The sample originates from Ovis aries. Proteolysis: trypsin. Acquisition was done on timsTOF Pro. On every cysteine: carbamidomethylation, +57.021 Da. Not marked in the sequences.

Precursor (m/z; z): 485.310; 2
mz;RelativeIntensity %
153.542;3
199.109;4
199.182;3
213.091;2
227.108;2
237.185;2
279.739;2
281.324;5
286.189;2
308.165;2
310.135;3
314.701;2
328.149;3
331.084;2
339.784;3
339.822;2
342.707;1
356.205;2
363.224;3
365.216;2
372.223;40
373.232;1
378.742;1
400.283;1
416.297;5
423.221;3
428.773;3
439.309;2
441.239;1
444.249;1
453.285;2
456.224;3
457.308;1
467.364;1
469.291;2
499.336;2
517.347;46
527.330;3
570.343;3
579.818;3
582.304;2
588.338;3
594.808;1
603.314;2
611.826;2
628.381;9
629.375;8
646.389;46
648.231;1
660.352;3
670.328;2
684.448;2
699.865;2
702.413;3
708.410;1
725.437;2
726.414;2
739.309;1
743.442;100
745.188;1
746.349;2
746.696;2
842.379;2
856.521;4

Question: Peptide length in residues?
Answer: Length: 8 residues.

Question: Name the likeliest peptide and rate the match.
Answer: LIPETLKR
Match confidence: confident, 99%

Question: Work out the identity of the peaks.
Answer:
a2: 199.182
y2-17: 286.189
internal PET: 328.149
y6-18(2+): 363.224
y6(2+): 372.223
y3: 416.297
y7(2+): 428.773
y4-18: 499.336
y4: 517.347
y5-18: 628.381
y5: 646.389
y6-18: 725.437
y6-17: 726.414
y6: 743.442
y7: 856.521

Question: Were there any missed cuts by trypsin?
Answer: Yes, 1: after K7.

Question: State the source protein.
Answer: Uncharacterized protein (A0AC11BDH1), residues 346 to 353.

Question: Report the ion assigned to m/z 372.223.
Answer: Identity of m/z 372.223: y6(2+) - the last 6 residues (PETLKR), charge 2+.